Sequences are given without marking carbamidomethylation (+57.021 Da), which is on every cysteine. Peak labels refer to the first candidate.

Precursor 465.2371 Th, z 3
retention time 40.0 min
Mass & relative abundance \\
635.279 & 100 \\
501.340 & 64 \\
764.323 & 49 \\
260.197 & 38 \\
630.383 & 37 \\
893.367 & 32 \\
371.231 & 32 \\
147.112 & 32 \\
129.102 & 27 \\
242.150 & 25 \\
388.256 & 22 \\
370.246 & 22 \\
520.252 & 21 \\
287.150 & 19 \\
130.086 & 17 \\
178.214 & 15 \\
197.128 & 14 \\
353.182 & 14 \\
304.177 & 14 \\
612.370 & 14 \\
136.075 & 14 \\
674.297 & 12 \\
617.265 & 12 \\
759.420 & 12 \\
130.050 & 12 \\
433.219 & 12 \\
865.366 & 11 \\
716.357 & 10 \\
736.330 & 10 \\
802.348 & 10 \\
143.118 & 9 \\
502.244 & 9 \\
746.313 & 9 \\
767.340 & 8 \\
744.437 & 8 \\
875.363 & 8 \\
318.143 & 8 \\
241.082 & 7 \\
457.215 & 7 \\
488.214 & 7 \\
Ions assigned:
y1-H2O: 129.102
y1-NH3: 130.086
y1: 147.112
int(IQ): 242.150
y2: 260.197
b2-NH3: 287.150
b2: 304.177
b5 2+: 318.143
y3-H2O: 370.246
y3-NH3: 371.231
y3: 388.256
b3: 433.219
int(RESD): 488.214
y4: 501.340
b4-H2O: 502.244
b4: 520.252
y5-H2O: 612.370
b5-H2O: 617.265
y5: 630.383
b5: 635.279
a6: 736.330
b6-H2O: 746.313
y6: 759.420
b6: 764.323
a7: 865.366
b7: 893.367
Top hit: FRESDEEIQIK (confidence 0.99)
Modifications: none; Error: +0.7 ppm; Matched intensity: 81%; Backbone bonds with an ion: 9 of 10; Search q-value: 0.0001

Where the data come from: The sample is from Macaca mulatta. High Select depletion of abundant plasma proteins, detergent-cocktail extraction, precipitation and on-pellet trypsin digestion (SEPOD); nano-LC on 65 cm CSH C18 column, 180 min gradient, Orbitrap Fusion Lumos DDA, 240k MS1, HCD MS2 in Orbitrap. Experimental condition: material: depleted plasma; health: cortical injury of primary motor cortex; time: 14 days after injury (before second infusion). Digested with trypsin. Fragmentation: HCD; instrument: Orbitrap Fusion Lumos.